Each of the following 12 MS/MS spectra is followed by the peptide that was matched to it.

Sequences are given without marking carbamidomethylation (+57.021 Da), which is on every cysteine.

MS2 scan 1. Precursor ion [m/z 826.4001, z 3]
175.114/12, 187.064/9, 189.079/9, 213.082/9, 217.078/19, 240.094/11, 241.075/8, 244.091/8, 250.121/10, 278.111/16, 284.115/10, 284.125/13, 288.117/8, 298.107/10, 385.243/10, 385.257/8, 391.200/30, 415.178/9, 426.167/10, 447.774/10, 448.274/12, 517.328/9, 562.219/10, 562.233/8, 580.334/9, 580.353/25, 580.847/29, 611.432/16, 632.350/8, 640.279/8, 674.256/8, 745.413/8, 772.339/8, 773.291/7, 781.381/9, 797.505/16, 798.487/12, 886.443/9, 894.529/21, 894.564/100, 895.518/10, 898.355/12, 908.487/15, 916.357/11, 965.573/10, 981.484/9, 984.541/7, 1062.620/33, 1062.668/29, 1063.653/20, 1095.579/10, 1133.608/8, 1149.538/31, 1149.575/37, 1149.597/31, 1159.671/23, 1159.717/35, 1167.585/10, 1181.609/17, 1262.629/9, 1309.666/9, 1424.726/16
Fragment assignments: y(1) (175.114), y(3) (385.257), y(5) (611.432), y(8) (894.529), y(8)(2+) (447.774), y(9) (965.573), y(10) (1062.620), y(11) (1159.671), y(11)(2+) (580.353), b(2) (217.078), b(3) (288.117), b(7) (674.256), b(10) (916.357), b(10)-H2O (898.355), PGE internal (284.125)
Candidates, best first:
1. SEAEEGAGNATGEDPPAPGELLPLR (90%)
Modifications: none | Chemical formula: C104H165N29O41 | Calculated mass: 2476.1718 Da | Bonds covered: 11 of 24 | From protein: Vertnin (VRTN, Q9H8Y1) | Residues: 477-501 | Taxon: Homo sapiens

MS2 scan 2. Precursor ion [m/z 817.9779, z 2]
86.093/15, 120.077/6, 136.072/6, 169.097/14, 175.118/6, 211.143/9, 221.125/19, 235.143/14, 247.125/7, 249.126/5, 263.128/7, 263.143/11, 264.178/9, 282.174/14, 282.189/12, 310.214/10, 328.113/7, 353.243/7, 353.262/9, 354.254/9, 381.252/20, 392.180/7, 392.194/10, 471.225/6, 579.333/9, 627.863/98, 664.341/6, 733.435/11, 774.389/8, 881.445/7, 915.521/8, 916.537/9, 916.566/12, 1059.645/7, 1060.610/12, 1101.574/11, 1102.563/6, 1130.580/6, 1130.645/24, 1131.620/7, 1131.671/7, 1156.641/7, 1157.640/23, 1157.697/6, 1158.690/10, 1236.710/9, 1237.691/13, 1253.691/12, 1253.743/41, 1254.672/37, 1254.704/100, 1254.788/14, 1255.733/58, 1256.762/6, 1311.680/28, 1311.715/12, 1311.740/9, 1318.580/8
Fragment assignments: y(1) (175.118), y(11) (1254.704), y(11)(2+) (627.863), y(12) (1311.715), b(2) (211.143), b(4) (381.252), y(11)-H2O (1236.710), y(11)-NH3 (1237.691)
Candidates, best first:
1. LPLGSEPALNELLLR (90%)
Modifications: none | Chemical formula: C74H127N19O22 | Calculated mass: 1633.9403 Da | Bonds covered: 4 of 14 | From protein: Coiled-coil domain-containing protein 57 (CCDC57, Q2TAC2) | Residues: 2-16 | Taxon: Homo sapiens

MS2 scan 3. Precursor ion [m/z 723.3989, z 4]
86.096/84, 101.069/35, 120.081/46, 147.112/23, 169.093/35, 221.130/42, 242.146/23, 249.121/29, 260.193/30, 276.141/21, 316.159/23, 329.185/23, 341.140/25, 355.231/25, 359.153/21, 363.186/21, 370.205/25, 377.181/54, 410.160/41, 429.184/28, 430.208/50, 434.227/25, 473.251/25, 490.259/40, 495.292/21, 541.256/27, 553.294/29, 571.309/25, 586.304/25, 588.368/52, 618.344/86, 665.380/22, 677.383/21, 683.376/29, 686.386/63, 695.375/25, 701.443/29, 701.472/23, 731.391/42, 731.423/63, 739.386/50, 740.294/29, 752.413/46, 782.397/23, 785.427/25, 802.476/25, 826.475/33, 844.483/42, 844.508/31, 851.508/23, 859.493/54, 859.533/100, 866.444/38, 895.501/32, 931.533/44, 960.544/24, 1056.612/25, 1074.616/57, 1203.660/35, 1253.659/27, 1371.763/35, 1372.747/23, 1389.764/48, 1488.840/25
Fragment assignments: y(1) (147.112), y(2) (260.193), y(5) (588.368), y(6) (701.443), y(8) (859.533), y(10) (1074.616), y(13) (1389.764), y(13)(2+) (695.375), y(14) (1488.840), b(2) (249.121), b(3) (377.181), b(4) (490.259), b(6) (731.423), b(7) (844.483), b(8) (931.533), y(10)-H2O (1056.612), y(11)-H2O (1203.660), y(13)-H2O (1371.763), y(13)-NH3 (1372.747), y(13)-H2O(2+) (686.386), b(7)-H2O (826.475), a(2) (221.130), LQL internal (355.231), SPSS internal (359.153), QLQ internal (370.205), PAFN internal (430.208), PSSSIV internal (571.309), immonium L/I (86.096), immonium Q (101.069), immonium F (120.081)
Candidates, best first:
1. TFQLQLLSPSSSIVPAFNTGTITQVIK (99%)
Modifications: none | Chemical formula: C132H216N32O40 | Calculated mass: 2889.5852 Da | Bonds covered: 14 of 26 | From protein: AP-1 complex subunit gamma-1 (AP1G1, O43747) | Residues: 757-783 | Taxon: Homo sapiens

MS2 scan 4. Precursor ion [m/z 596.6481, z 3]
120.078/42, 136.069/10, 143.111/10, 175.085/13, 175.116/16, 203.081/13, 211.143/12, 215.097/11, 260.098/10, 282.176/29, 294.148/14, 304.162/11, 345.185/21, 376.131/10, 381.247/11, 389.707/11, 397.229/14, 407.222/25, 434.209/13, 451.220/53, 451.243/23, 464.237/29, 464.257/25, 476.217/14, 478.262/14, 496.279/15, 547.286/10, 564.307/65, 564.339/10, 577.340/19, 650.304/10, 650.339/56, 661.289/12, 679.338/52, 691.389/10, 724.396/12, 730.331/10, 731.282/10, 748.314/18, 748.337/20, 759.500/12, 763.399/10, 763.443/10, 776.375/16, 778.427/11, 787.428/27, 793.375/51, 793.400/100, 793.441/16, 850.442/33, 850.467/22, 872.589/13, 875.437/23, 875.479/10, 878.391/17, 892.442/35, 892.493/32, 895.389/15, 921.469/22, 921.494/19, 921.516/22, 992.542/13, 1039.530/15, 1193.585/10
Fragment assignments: y(3) (407.222), y(4) (464.257), y(5) (650.339), y(6) (763.399), y(7) (850.442), y(8) (921.494), y(9) (992.542), y(11) (1193.585), y(15)(2+) (787.428), b(5) (496.279), y(15)-H2O(2+) (778.427), b(3)-H2O (294.148), b(5)-H2O (478.262), b(6)-H2O (577.340), b(7)-H2O (691.389), b(10)-NH3 (921.469)
Candidates, best first:
1. (+42.01)-ATPLAVNSAASLWGPYK (99%)
Modifications: acetylation on the N-terminus | Chemical formula: C83H126N20O24 | Calculated mass: 1786.9254 Da | Bonds covered: 10 of 16 | From protein: Nuclear pore complex protein Nup205 (NUP205, Q92621) | Residues: 2-18 | Taxon: Homo sapiens

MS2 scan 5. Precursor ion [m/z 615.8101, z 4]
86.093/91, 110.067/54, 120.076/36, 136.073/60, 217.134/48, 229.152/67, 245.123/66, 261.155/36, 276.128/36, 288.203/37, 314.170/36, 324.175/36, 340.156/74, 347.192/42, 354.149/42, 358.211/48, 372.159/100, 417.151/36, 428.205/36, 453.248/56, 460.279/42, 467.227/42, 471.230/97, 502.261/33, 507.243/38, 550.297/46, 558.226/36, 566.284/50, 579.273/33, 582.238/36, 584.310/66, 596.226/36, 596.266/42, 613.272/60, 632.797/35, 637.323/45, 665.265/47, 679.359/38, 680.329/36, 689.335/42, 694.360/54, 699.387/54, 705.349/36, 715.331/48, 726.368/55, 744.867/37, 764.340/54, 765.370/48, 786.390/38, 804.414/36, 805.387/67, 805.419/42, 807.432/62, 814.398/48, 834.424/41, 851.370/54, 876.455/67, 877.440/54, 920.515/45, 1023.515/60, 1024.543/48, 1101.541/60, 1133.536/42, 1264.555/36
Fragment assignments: y(2) (261.155), y(6) (715.331), y(7) (814.398), y(11)(2+) (632.797), y(12)(2+) (689.335), b(6) (613.272), b(7) (726.368), y(12)-H2O(2+) (680.329), b(8)-H2O (805.387), immonium Y (136.073)
Candidates, best first:
1. LCPGGQLPFLLYGTEVHTDTNK (90%)
Modifications: only the fixed ones | Chemical formula: C110H170N28O34S | Calculated mass: 2459.2155 Da | Bonds covered: 7 of 21 | From protein: Chloride intracellular channel protein 1 (CLIC1, O00299) | Residues: 58-79 | Taxon: Homo sapiens

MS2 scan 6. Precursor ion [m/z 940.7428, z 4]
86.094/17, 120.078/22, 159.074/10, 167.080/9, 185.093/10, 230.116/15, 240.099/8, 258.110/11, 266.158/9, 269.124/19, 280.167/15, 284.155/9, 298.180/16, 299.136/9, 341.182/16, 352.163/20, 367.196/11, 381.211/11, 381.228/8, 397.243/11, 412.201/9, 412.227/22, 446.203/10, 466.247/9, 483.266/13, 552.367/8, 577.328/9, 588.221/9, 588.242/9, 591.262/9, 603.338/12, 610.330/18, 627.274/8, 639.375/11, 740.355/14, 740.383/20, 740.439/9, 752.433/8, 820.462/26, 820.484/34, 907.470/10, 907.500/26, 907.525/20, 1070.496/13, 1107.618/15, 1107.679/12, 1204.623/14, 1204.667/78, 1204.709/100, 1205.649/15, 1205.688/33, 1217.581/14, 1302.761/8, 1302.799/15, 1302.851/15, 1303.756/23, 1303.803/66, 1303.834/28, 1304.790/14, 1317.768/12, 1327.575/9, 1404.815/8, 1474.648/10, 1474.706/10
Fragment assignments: y(3) (381.211), y(6) (610.330), y(8) (820.462), y(9) (907.500), y(11) (1107.618), y(12) (1204.667), b(2) (258.110), b(6) (627.274), b(7) (740.355), b(13) (1327.575), b(14) (1474.648), b(2)-H2O (240.099), a(2) (230.116), PGN internal (269.124), SLP-H2O internal (280.167), SLP internal (298.180), PSVLLE internal (639.375), immonium L/I (86.094), immonium F (120.078)
Candidates, best first:
1. EQPGNTISAGQEDFPSVLLETAASLPSLSPLSAASFK (90%)
Modifications: none | Chemical formula: C166H263N41O58 | Calculated mass: 3758.8891 Da | Bonds covered: 11 of 36 | From protein: Reticulon-4 (RTN4, Q9NQC3) | Residues: 211-247 | Taxon: Homo sapiens

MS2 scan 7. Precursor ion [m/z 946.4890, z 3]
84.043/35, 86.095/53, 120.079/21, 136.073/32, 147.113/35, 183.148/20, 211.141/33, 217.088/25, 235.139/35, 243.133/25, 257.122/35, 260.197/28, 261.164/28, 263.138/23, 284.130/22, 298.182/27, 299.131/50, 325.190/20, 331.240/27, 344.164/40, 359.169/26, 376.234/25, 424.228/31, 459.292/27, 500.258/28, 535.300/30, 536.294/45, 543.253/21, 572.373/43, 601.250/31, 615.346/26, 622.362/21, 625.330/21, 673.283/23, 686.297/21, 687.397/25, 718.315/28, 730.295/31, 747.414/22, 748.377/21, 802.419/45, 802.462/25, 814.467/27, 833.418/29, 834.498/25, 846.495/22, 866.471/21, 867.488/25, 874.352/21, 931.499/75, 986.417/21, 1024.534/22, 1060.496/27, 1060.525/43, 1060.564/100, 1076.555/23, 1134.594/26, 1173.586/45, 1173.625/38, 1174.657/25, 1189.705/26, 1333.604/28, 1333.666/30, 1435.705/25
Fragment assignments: y(1) (147.113), y(2) (260.197), y(3) (331.240), y(4) (459.292), y(5) (572.373), y(6) (687.397), y(7) (802.419), y(9) (1060.525), y(10) (1173.586), y(11) (1333.604), b(3) (257.122), immonium E-H2O (84.043), immonium L/I (86.095), immonium F (120.079), immonium Y (136.073)
Candidates, best first:
1. GAQSPLIFLYVVDTCLEEDDLQALK (90%)
Modifications: only the fixed ones | Chemical formula: C127H201N29O42S | Calculated mass: 2836.4205 Da | Bonds covered: 11 of 24 | From protein: Protein transport protein Sec23B (SEC23B, Q15437) | Residues: 124-148 | Taxon: Homo sapiens

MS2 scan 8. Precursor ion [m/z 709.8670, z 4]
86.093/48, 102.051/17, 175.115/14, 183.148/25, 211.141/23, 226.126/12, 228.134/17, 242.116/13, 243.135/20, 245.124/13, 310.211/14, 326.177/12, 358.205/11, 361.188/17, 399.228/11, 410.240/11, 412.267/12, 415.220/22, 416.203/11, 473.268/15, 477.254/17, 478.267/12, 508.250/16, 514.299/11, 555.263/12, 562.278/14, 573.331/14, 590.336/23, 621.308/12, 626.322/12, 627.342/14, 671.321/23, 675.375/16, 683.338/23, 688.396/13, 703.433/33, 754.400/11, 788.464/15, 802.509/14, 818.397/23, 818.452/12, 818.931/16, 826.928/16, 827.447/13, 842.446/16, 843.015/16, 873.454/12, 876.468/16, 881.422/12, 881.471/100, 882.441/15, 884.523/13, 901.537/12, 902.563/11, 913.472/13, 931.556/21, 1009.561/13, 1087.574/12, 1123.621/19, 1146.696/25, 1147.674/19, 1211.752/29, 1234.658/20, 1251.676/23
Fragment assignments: y(3) (415.220), y(4) (562.278), y(5) (675.375), y(6) (788.464), y(7) (901.537), y(9)(2+) (573.331), b(2) (243.135), y(7)-NH3 (884.523), b(3)-H2O (326.177)
Candidates, best first:
1. EITFENGEELTEEGLPFLILFHMK (90%)
Modifications: none | Chemical formula: C131H198N28O40S | Calculated mass: 2835.4041 Da | Bonds covered: 7 of 23 | From protein: Endoplasmic reticulum resident protein 44 (ERP44, Q9BS26) | Residues: 247-270 | Taxon: Homo sapiens

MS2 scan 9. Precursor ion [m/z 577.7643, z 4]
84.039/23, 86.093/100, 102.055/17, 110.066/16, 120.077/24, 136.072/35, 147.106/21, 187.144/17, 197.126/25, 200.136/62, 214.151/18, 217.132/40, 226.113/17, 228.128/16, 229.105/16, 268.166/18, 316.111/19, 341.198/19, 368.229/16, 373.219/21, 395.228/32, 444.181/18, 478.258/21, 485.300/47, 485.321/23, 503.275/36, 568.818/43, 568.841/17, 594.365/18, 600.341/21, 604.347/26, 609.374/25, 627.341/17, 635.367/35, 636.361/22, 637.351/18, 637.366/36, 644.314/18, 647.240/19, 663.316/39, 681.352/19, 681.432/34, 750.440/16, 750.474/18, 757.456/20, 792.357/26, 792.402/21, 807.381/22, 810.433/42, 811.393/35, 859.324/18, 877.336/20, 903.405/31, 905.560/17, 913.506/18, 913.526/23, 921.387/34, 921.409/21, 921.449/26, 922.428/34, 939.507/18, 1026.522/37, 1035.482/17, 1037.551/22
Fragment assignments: y(5) (503.275), y(6) (663.316), y(7) (792.357), y(8) (921.387), b(6) (647.240), b(8) (877.336), y(8)-H2O (903.405), y(17)-H2O(2+) (922.428), b(8)-H2O (859.324), immonium E (102.055)
Candidates, best first:
1. MAEDEAETIGNLIEECGGLEK (90%)
Modifications: only the fixed ones | Chemical formula: C94H154N24O39S2 | Calculated mass: 2307.0246 Da | Bonds covered: 6 of 20 | From protein: Importin subunit alpha-3 (KPNA4, O00629) | Residues: 441-461 | Taxon: Homo sapiens

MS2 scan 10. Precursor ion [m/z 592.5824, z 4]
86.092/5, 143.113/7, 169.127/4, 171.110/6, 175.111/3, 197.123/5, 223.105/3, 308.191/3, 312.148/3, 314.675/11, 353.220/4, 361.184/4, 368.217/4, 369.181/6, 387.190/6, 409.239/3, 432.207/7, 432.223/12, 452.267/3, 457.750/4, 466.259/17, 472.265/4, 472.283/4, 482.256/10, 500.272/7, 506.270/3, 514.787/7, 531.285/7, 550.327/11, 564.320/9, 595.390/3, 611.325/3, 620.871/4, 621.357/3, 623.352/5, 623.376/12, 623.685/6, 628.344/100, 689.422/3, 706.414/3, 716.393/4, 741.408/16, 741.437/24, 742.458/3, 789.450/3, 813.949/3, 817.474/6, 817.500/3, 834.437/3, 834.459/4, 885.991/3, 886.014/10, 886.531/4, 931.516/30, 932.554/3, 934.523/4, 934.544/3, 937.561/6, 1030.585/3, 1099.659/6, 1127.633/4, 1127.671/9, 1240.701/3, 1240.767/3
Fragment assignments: y(3) (361.184), y(4) (432.223), y(5) (531.285), y(6) (628.344), y(6)(2+) (314.675), y(7) (741.437), y(9) (937.561), y(16)(2+) (885.991), y(17)(2+) (934.523), y(17)(3+) (623.352), b(2) (171.110), b(4) (387.190), b(5) (500.272), b(15)(2+) (813.949), y(6)-NH3 (611.325), b(4)-H2O (369.181), b(5)-H2O (482.256), b(8)-H2O (789.450), y(17)(3+) iso1 (623.685)
Candidates, best first:
1. GLESLPPLRPQQNPVLPVAGER (90%)
Modifications: none | Chemical formula: C105H175N31O31 | Calculated mass: 2366.3070 Da | Bonds covered: 10 of 21 | From protein: Methionine--tRNA ligase, cytoplasmic (MARS1, P56192) | Residues: 243-264 | Taxon: Homo sapiens

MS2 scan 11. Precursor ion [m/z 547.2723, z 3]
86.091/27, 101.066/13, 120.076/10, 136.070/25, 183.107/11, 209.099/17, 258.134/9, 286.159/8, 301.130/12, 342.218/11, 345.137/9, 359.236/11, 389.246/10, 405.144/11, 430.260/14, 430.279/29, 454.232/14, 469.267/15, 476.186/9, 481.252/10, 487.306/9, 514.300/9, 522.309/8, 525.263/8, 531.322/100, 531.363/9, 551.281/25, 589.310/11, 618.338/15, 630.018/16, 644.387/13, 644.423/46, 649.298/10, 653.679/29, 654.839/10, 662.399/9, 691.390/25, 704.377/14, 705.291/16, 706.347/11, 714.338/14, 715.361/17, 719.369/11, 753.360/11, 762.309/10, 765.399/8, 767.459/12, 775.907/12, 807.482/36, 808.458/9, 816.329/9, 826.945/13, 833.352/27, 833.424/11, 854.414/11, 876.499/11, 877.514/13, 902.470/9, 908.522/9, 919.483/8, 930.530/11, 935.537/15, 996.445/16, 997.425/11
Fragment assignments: y(3) (359.236), y(4) (430.279), y(5) (531.322), y(6) (644.423), y(7) (807.482), y(8) (935.537), b(4) (345.137), b(5) (476.186), b(8) (705.291), b(9) (833.352), y(3)-NH3 (342.218), y(5)-NH3 (514.300), b(9)-NH3 (816.329), SGEM internal (405.144)
Candidates, best first:
1. ASGEMASAQYITAALR (90%)
Modifications: none | Chemical formula: C69H114N20O24S | Calculated mass: 1638.8036 Da | Bonds covered: 8 of 15 | From protein: Ubiquitin carboxyl-terminal hydrolase 14 (USP14, P54578) | Residues: 142-157 | Taxon: Homo sapiens

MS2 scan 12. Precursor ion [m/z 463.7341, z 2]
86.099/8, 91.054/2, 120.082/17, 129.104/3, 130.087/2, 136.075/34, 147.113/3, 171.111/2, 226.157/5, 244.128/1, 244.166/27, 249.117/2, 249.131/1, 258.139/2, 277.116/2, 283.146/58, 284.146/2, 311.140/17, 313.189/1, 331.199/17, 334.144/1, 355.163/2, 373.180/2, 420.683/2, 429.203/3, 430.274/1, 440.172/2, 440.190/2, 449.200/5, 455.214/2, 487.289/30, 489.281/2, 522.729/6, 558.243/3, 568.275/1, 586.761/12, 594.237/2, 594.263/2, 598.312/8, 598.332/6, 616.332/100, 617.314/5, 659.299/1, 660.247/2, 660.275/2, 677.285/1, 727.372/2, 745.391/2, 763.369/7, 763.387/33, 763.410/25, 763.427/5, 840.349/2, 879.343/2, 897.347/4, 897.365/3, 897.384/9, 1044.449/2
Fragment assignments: y(1) (147.113), y(2) (244.166), y(3) (331.199), y(5) (487.289), y(6) (616.332), b(2) (311.140), y(1)-H2O (129.104), y(1)-NH3 (130.087), y(2)-H2O (226.157), y(3)-H2O (313.189), y(7)-H2O (745.391), a(2) (283.146), GVS internal (244.128), immonium F (120.082), immonium Y (136.075)
Candidates, best first:
1. YFEGVSPK (99%)
Modifications: none | Chemical formula: C44H63N9O13 | Calculated mass: 925.4545 Da | Bonds covered: 5 of 7 | From protein: DNA-dependent protein kinase catalytic subunit (PRKDC, P78527) | Residues: 682-689 | Taxon: Homo sapiens

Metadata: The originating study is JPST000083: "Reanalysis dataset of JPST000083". The sample was sourced from Homo sapiens. Enzyme: trypsin. The spectra were recorded on TripleTOF 5600.